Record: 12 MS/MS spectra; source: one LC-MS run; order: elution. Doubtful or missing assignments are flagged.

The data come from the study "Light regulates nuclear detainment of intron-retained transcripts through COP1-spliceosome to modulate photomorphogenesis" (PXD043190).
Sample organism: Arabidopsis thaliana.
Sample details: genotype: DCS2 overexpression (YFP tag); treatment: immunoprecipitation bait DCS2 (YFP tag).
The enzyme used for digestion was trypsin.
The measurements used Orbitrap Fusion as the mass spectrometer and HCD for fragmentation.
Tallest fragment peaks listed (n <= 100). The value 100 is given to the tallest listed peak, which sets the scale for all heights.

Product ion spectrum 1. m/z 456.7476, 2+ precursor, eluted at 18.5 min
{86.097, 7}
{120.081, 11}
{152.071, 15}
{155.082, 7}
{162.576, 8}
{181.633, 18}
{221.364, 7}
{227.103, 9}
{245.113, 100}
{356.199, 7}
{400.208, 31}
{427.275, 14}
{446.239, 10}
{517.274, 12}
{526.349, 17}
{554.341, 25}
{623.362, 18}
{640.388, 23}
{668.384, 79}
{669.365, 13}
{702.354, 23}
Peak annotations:
245.11: y2 +PE
356.20: b3 +RQA
554.34: b5 +VV
668.38: b6 +N
227.10: y2-18
526.35: a5
640.39: a6
Ranking:
* RQAVVNPE, about even

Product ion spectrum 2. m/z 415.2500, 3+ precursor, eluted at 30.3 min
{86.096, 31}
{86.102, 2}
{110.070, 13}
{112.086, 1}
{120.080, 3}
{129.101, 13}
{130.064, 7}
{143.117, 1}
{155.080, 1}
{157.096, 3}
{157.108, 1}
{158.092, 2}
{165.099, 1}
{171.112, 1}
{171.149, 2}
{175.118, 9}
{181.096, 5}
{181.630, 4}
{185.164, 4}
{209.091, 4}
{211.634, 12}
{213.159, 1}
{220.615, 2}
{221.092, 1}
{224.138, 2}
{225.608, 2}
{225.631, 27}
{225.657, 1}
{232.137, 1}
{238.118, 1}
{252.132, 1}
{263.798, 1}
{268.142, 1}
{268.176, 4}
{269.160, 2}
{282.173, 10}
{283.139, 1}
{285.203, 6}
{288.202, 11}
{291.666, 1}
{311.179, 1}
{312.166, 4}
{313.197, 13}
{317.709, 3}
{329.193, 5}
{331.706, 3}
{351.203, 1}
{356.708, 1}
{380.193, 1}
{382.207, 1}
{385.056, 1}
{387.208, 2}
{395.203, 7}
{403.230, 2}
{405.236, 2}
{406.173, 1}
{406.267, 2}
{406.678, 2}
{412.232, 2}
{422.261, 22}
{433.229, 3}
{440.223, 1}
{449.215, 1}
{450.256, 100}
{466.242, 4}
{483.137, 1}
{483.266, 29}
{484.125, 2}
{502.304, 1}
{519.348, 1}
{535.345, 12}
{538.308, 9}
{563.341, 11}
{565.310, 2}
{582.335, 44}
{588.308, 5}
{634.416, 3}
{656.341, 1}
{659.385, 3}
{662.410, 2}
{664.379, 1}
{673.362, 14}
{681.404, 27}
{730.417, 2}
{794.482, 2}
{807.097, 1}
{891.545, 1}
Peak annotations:
175.12: y1 +R
232.14: y2 +G
329.19: y3 +P
165.10: y3^2
412.23: y4 +T(-18.01)
483.27: y5 +A
582.34: y6 +V
291.67: y6^2
681.40: y7 +V
794.48: y8 +I
313.20: b3 +RGV
450.26: b4 +H
225.63: b4^2
563.34: b5 +I
282.17: b5^2
662.41: b6 +V
331.71: b6^2
157.11: y1-18
158.09: y1-17
311.18: y3-18
312.17: y3-17
395.20: y4-17
466.24: y5-17
565.31: y6-17
664.38: y7-17
433.23: b4-17
285.20: a3
422.26: a4
535.35: a5
634.42: a6
129.10: GV-28 internal
143.12: VA-28 internal
155.08: AT(-18.01) internal
157.10: GV internal
171.11: VA internal
181.10: T(-18.01)P internal
185.16: IV-28 internal
213.16: IV internal
238.12: T(-18.01)PG internal
252.13: AT(-18.01)P internal
351.20: VAT(-18.01)P internal
86.10: immonium L/I
110.07: immonium H
112.09: immonium R-17
Ranking:
* RGVHIVVAT(-18.01)PGR, highly likely
Elemental formula: C55H94N20O13 | Error: -2.2 ppm | Bonds covered: 9 of 11 | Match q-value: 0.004

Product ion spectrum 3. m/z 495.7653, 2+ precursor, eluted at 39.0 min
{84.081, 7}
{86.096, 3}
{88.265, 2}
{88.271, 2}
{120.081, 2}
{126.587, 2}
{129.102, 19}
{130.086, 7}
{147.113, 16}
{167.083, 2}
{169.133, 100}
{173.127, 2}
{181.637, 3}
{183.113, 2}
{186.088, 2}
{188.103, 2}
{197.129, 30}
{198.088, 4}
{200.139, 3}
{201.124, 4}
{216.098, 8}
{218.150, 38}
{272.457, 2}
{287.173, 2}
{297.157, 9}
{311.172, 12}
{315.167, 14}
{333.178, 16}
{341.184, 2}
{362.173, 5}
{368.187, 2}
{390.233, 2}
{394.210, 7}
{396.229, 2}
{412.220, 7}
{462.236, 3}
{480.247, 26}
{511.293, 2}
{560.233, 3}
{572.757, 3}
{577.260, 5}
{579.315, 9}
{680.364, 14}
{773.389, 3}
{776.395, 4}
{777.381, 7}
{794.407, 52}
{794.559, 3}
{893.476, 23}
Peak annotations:
147.11: y1 +K
218.15: y2 +A
333.18: y3 +D
480.25: y4 +F
579.32: y5 +V
680.36: y6 +T
794.41: y7 +N
893.48: y8 +V
197.13: b2 +PV
311.17: b3 +N
412.22: b4 +T
511.29: b5 +V
773.39: b7 +FD
129.10: y1-18
130.09: y1-17
200.14: y2-18
201.12: y2-17
315.17: y3-18
462.24: y4-18
776.40: y7-18
777.38: y7-17
394.21: b4-18
169.13: a2
188.10: NT-28 internal
198.09: NT-18 internal
216.10: NT internal
362.17: VFD internal
84.08: immonium K-17
120.08: immonium F
Ranking:
* PVNTVFDAK, almost certain
Elemental formula: C45H71N11O14 | Error: -2.2 ppm | Bonds covered: 8 of 8 | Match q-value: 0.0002

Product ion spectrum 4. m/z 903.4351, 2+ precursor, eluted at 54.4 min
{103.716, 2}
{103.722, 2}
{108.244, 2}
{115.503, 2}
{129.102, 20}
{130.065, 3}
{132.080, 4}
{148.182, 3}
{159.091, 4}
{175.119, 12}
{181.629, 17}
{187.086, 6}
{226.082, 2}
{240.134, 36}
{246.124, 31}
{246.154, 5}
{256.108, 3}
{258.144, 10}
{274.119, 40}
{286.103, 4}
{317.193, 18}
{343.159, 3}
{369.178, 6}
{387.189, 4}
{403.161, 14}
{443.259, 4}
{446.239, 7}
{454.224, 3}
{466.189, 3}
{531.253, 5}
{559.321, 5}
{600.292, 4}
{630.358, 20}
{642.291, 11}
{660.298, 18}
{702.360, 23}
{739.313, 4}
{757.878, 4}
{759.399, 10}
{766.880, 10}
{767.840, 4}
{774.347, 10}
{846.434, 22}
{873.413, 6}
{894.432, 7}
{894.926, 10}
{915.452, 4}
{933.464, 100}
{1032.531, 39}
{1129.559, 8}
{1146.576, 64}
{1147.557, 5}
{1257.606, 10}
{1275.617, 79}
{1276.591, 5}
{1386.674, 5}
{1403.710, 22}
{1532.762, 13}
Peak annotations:
175.12: y1 +R
246.15: y2 +A
317.19: y3 +A
446.24: y4 +E
559.32: y5 +L
630.36: y6 +A
759.40: y7 +E
846.43: y8 +S
933.46: y9 +S
1032.53: y10 +V
1146.58: y11 +N
1275.62: y12 +E
1403.71: y13 +K
702.36: y13^2
1532.76: y14 +E
766.88: y14^2
274.12: b2 +SW
403.16: b3 +E
531.25: b4 +K
660.30: b5 +E
774.35: b6 +N
873.41: b7 +V
915.45: y9-18
1129.56: y11-17
1257.61: y12-18
1386.67: y13-17
757.88: y14-18^2
256.11: b2-18
642.29: b5-18
246.12: a2
894.43: precursor-18^2
894.93: precursor-17^2
240.13: EK-18 internal
258.14: EK internal
343.16: ENV internal
369.18: EKE-18 internal
387.19: EKE internal
159.09: immonium W
Ranking:
* SWEKENVSSEALEAAR, almost certain
Elemental formula: C76H120N22O29 | Error: -1.9 ppm | Bonds covered: 14 of 15 | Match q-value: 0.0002

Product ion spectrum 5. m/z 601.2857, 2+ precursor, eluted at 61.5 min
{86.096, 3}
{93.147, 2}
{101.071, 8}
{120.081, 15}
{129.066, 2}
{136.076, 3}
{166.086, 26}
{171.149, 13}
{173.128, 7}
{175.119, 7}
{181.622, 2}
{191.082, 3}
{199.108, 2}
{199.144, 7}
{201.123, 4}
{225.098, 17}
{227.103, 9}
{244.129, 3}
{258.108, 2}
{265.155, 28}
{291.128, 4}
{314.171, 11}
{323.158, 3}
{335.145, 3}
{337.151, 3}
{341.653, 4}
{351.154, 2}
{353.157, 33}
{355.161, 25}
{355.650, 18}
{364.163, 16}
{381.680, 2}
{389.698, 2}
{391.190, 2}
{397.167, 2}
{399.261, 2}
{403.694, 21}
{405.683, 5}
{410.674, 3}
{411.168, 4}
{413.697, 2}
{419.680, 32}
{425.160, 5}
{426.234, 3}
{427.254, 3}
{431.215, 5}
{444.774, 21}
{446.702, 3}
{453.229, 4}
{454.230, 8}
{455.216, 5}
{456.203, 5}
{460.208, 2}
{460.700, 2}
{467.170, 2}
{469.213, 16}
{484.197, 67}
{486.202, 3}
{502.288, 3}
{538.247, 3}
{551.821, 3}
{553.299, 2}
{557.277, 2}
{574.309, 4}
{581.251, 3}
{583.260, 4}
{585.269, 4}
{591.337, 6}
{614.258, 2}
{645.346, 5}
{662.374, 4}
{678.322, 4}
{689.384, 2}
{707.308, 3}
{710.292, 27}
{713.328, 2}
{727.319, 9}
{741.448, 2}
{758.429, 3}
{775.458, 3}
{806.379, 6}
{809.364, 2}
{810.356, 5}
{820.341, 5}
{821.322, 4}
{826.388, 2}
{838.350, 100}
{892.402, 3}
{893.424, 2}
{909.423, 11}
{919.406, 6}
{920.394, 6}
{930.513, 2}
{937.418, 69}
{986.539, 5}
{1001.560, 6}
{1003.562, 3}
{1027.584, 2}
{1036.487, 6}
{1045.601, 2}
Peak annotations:
166.09: y1 +F
265.16: y2 +V
225.10: b2 +SH
353.16: b3 +Q
484.20: b4 +M
581.25: b5 +P
291.13: b5^2
710.29: b6 +E
355.65: b6^2
838.35: b7 +Q
419.68: b7^2
937.42: b8 +V
469.21: b8^2
1036.49: b9 +V
335.15: b3-18
467.17: b4-17
820.34: b7-18
821.32: b7-17
410.67: b7-18^2
411.17: b7-17^2
919.41: b8-18
920.39: b8-17
460.21: b8-18^2
460.70: b8-17^2
456.20: a4
810.36: a7
909.42: a8
171.15: VV-28 internal
199.11: PE-28 internal
199.14: VV internal
227.10: PE internal
258.11: EQ internal
337.15: PEQ-18 internal
355.16: PEQ internal
397.17: HQM internal
454.23: PEQV internal
486.20: QMPE internal
553.30: PEQVV internal
101.07: immonium Q
120.08: immonium F
Ranking:
* SHQMPEQVVF, almost certain
Elemental formula: C53H80N14O16S | Error: -2.4 ppm | Bonds covered: 8 of 9 | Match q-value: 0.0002

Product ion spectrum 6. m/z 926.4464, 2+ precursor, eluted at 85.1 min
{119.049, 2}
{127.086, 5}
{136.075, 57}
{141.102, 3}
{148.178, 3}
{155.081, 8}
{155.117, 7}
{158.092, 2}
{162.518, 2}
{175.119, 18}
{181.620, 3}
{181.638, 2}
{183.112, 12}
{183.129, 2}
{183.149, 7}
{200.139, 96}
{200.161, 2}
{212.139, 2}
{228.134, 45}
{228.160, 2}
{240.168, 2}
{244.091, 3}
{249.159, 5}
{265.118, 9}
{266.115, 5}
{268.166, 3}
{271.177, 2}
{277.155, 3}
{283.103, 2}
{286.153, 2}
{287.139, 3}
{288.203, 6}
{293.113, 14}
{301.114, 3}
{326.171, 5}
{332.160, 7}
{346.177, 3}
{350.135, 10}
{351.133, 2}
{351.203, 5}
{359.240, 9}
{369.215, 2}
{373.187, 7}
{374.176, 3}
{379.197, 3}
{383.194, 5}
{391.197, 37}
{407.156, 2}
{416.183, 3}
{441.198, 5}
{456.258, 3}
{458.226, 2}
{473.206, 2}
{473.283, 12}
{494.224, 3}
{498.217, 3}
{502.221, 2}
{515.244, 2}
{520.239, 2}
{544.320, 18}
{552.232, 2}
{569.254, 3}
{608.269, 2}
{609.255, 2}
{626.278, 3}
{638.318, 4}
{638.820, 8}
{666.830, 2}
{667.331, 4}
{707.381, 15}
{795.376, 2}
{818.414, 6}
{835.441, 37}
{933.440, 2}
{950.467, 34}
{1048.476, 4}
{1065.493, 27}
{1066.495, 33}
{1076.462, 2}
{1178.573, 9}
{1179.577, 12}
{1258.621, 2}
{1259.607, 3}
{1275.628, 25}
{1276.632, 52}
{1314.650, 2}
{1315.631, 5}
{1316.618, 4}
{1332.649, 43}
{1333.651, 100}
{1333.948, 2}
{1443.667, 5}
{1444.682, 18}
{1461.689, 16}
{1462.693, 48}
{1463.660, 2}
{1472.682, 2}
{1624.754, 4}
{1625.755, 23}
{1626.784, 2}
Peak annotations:
175.12: y1 +R
288.20: y2 +I
359.24: y3 +A
473.28: y4 +N
544.32: y5 +A
707.38: y6 +Y
835.44: y7 +Q
950.47: y8 +D
1065.49: y9 +D
1178.57: y10 +L
1275.63: y11 +P
638.32: y11^2
1332.65: y12 +G
666.83: y12^2
1461.69: y13 +E
1624.75: y14 +Y
228.13: b2 +NL
391.20: b3 +Y
520.24: b4 +E
158.09: y1-17
271.18: y2-17
456.26: y4-17
818.41: y7-17
933.44: y8-17
1048.48: y9-17
1314.65: y12-18
1315.63: y12-17
373.19: b3-18
200.14: a2
127.09: GP-28 internal
155.08: GP internal
244.09: DQ internal
249.16: LY-28 internal
265.12: YE-28 internal
268.17: GPL internal
277.16: LY internal
293.11: YE internal
326.17: PLD internal
350.14: YEG internal
383.19: GPLD internal
407.16: DQY internal
441.20: PLDD internal
569.25: PLDDQ internal
136.08: immonium Y
1066.50: y9 isotope
1179.58: y10 isotope
Ranking:
* NLYEGPLDDQYANAIR, almost certain
Elemental formula: C81H122N22O28 | Error: -0.9 ppm | Bonds covered: 14 of 15 | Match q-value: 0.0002

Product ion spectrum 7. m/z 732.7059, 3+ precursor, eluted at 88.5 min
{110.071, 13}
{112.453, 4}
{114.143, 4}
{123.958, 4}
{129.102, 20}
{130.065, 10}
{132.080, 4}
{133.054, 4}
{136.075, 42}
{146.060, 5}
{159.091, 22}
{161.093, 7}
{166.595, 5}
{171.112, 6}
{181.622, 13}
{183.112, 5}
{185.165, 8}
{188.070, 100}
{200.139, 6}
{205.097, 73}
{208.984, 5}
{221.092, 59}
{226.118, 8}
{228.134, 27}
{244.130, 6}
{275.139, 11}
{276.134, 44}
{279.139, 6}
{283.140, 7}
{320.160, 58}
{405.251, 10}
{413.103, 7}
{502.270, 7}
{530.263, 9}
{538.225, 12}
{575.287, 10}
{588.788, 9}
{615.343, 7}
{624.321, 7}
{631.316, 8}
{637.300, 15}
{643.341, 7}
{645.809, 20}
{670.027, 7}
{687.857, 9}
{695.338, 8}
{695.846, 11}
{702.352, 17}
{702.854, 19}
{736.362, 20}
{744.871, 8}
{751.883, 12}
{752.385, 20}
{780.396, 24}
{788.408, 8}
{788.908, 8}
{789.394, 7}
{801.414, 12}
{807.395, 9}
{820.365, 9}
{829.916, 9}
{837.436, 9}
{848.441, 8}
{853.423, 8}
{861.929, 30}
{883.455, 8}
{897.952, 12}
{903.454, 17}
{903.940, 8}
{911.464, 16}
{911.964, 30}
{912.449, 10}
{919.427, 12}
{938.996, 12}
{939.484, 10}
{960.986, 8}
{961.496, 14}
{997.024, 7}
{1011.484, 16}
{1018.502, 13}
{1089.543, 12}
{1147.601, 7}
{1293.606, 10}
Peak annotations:
205.10: y1 +W
276.13: y2 +A
1011.48: y9
1293.61: y12 +PAN
939.00: y17^2
221.09: b2 +YG
320.16: b3 +V
861.93: b16^2
911.46: b17^2 +V
960.99: b18^2 +V
702.35: y13-18^2
702.85: y13-17^2
530.26: b5-17
643.34: b6-17
788.41: b15-18^2
853.42: b16-17^2
283.14: PAN internal
538.23: PSSHE internal
110.07: immonium H
136.08: immonium Y
159.09: immonium W
788.91: b15-18^2 isotope
911.96: b17^2 isotope
Ranking:
* YGVINLDKPANPSSHEVVAW, highly likely
Elemental formula: C100H150N26O30 | Error: -2.4 ppm | Bonds covered: 8 of 19 | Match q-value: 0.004

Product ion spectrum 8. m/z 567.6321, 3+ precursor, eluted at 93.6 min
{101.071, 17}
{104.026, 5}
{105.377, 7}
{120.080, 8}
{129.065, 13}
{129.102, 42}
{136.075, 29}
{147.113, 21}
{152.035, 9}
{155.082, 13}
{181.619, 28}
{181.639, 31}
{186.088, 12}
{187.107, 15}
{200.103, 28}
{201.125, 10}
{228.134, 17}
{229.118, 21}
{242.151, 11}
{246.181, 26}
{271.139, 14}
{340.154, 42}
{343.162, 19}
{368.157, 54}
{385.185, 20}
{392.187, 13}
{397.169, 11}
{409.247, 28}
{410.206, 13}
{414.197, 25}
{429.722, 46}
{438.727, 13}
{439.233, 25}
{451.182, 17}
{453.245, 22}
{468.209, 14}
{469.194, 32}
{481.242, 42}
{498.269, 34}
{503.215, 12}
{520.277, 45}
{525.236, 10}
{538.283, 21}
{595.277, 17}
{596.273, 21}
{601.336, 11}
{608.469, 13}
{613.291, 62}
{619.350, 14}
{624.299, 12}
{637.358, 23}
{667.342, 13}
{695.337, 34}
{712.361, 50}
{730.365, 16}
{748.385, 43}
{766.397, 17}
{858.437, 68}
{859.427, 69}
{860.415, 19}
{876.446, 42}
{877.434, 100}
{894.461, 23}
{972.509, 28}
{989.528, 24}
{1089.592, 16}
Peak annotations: none made
Ranking: not identified

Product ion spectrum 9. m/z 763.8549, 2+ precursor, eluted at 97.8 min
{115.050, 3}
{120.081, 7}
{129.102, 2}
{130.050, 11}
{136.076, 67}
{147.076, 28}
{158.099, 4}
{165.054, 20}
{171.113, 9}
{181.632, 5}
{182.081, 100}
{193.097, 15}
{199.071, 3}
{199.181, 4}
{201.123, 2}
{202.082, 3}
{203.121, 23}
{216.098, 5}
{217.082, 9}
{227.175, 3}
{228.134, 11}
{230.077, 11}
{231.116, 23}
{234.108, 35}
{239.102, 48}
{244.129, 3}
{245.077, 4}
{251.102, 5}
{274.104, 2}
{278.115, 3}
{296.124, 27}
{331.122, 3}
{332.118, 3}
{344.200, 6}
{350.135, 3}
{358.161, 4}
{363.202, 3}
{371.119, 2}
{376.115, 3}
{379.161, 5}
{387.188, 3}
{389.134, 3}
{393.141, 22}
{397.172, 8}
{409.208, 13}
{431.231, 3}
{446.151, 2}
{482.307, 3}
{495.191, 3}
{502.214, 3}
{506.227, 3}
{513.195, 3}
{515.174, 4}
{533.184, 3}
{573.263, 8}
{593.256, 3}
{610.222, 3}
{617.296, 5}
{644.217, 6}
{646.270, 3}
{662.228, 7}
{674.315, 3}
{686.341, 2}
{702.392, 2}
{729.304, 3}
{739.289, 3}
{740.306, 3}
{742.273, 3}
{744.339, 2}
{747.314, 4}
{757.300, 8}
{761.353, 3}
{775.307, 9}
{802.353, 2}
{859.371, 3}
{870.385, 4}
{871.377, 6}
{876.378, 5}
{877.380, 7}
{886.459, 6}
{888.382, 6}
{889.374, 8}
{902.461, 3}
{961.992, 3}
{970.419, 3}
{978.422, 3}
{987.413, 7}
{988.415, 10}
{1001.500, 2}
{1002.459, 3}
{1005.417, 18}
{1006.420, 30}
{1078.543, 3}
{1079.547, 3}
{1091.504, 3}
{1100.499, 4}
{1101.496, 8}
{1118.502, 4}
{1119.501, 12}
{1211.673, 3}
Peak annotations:
182.08: y1 +Y
239.10: y2 +G
296.12: y3 +G
409.21: y4 +L
231.12: b2 +MV
344.20: b3 +L
431.23: b4 +S
617.30: b6 +GE
674.32: b7 +G
761.35: b8 +S
876.38: b9 +D
1005.42: b10 +E
1118.50: b11 +I
278.12: y3-18
987.41: b10-18
1100.50: b11-18
203.12: a2
115.05: GG internal
171.11: LG internal
199.18: IL-28 internal
201.12: LS internal
217.08: DE-28 internal
227.18: IL internal
228.13: LGG internal
245.08: DE internal
274.10: SGE internal
331.12: SGEG internal
358.16: DEI internal
387.19: LSGE internal
136.08: immonium Y
Ranking:
* MVLSGEGSDEILGGY, almost certain
Elemental formula: C65H103N15O25S | Error: -1.2 ppm | Bonds covered: 12 of 14 | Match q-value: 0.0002

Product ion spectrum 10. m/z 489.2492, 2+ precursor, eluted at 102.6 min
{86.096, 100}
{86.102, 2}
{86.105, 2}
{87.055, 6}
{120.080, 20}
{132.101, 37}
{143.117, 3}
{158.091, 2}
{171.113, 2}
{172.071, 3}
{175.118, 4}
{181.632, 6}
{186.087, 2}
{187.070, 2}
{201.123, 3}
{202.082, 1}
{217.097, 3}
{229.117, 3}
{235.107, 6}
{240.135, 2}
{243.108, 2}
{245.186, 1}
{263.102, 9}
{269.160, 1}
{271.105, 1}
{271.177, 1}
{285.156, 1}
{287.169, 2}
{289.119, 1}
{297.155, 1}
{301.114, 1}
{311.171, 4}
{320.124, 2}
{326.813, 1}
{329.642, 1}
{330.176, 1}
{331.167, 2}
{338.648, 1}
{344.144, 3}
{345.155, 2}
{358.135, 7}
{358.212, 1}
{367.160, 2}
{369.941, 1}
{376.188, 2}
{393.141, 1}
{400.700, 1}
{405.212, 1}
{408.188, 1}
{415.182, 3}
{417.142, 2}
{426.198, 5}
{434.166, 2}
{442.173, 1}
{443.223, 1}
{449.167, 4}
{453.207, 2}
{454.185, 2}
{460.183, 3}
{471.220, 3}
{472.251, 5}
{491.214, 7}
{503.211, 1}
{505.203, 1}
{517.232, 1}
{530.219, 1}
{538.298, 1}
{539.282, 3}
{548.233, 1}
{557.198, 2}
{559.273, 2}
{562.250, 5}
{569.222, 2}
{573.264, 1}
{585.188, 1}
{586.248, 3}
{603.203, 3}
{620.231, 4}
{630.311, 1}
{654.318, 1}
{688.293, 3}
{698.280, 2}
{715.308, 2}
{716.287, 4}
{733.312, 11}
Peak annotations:
132.10: y1 +L
245.19: y2 +I
263.10: b2 +FD
376.19: b3 +I
491.21: b4 +D
562.25: b5 +A
733.31: b7 +NG
715.31: b7-18
716.29: b7-17
235.11: a2
143.12: GI-28 internal
158.09: AN-28 internal
171.11: GI internal
172.07: NG internal
186.09: AN internal
187.07: DA internal
201.12: DI-28 internal
229.12: DI internal
243.11: ANG internal
285.16: NGI internal
301.11: DAN internal
344.14: DID internal
358.14: DANG internal
415.18: DIDA internal
86.10: immonium L/I
87.06: immonium N
120.08: immonium F
Ranking:
* FDIDANGIL, almost certain
Elemental formula: C44H68N10O15 | Error: -2.8 ppm | Bonds covered: 6 of 8 | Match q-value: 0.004

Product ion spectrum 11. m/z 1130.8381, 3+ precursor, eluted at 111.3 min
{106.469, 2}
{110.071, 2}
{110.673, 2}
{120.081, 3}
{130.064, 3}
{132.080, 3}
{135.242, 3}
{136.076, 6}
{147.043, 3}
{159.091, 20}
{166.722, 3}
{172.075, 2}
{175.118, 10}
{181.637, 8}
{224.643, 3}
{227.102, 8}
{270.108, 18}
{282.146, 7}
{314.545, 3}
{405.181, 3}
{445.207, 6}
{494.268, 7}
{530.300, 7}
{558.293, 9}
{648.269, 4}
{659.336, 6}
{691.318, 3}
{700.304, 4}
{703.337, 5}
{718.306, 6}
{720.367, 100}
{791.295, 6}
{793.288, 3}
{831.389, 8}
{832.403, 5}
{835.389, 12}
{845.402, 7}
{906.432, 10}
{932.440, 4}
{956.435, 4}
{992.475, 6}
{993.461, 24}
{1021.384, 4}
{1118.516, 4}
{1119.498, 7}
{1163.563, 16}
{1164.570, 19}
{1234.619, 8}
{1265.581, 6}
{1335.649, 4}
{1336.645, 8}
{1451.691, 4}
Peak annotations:
175.12: y1 +R
494.27: y4 +TFA
720.37: y6 +PE
835.39: y7 +D
906.43: y8 +A
993.46: y9 +S
1163.56: y11 +GL
1234.62: y12 +A
1335.65: y13 +T
718.31: b7
831.39: b8 +L
932.44: b9 +T
1118.52: b11 +GE
1265.58: b12 +F
703.34: y6-17
445.21: y8-17^2
659.34: y13-18^2
700.30: b7-18
227.10: EP internal
270.11: PGD internal
282.15: PPS internal
558.29: PPSYL internal
120.08: immonium F
136.08: immonium Y
159.09: immonium W
1164.57: y11 isotope
Ranking:
* SGEPPSYLTGEFPGDYGWDTAGLSADPETFAR, highly likely
Elemental formula: C152H212N36O53 | Error: -2.2 ppm | Bonds covered: 14 of 31 | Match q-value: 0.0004

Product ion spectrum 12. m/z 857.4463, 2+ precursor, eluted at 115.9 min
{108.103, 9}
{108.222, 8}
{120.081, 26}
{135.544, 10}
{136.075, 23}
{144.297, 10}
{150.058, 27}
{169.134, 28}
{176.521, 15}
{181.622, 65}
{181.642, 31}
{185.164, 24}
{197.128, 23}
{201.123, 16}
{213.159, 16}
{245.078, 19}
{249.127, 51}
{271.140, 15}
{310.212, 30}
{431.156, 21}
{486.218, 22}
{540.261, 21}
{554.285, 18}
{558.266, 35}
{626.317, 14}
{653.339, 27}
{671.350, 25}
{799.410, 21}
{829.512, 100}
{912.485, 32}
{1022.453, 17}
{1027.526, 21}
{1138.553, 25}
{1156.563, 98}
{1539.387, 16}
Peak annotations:
150.06: y1 +M
249.13: y2 +V
271.14: b4
558.27: b6 +TW
671.35: b7 +I
799.41: b8 +Q
912.49: b9 +L
1027.53: b10 +D
1156.56: b11 +E
540.26: b6-18
653.34: b7-18
1138.55: b11-18
169.13: PV-28 internal
185.16: VL-28 internal
197.13: PV internal
213.16: VL internal
245.08: DE internal
310.21: PVL internal
486.22: QLDE internal
Ranking:
* AAGATWIQLDEPVLVM, almost certain
Elemental formula: C78H124N18O23S | Error: -1.6 ppm | Bonds covered: 9 of 15 | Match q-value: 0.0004